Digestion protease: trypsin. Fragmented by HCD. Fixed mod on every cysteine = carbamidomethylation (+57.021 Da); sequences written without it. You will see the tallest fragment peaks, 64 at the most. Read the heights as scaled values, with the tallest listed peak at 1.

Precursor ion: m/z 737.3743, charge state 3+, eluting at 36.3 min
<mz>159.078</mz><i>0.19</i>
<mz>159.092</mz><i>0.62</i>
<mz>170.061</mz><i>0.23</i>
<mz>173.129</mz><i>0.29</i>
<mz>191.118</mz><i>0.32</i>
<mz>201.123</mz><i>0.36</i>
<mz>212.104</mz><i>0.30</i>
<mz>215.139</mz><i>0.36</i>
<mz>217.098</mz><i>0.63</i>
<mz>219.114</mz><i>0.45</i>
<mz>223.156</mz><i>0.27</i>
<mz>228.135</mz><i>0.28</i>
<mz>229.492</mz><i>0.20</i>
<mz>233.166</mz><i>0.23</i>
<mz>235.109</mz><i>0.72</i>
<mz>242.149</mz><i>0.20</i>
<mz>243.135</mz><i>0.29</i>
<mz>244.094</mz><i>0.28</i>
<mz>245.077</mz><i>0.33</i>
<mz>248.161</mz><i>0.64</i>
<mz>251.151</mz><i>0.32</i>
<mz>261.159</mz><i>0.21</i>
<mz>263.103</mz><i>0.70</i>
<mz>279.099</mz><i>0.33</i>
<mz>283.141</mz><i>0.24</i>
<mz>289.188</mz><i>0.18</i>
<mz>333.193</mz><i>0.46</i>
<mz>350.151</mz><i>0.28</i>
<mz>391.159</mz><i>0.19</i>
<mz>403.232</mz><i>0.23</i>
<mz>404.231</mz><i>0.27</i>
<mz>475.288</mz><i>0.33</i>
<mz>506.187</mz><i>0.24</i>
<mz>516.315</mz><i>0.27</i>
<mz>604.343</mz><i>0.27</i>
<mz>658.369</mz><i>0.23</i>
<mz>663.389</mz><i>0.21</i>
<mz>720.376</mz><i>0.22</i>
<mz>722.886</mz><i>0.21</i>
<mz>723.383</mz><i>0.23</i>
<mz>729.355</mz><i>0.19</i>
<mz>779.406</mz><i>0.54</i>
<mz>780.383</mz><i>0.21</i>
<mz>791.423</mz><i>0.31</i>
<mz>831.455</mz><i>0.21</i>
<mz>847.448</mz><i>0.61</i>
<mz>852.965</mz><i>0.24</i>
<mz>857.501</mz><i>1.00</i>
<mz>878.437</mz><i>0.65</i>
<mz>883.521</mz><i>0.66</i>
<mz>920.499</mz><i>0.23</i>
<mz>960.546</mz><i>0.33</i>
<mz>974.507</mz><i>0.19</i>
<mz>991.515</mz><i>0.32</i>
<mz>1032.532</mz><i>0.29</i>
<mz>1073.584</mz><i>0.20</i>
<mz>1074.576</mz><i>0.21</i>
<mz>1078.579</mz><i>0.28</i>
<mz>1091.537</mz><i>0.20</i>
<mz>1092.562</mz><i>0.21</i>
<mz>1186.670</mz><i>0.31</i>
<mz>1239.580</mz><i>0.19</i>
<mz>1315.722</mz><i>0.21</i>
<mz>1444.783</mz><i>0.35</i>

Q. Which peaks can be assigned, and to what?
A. 235.109: a2, 263.103: b2, 248.161: y2, 1444.783: y12, 475.288: y4, 1186.670: y10, 506.187: b4, 852.965: y14++, 658.369: y11++, 723.383: y12++ M+1, 722.886: y12++, 831.455: y7, 1315.722: y11, 1073.584: y9, 974.507: y16++, 391.159: int(ENF)

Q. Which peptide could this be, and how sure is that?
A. FDENFLEELNKENINITK
Reliability: 0.99
Also possible: -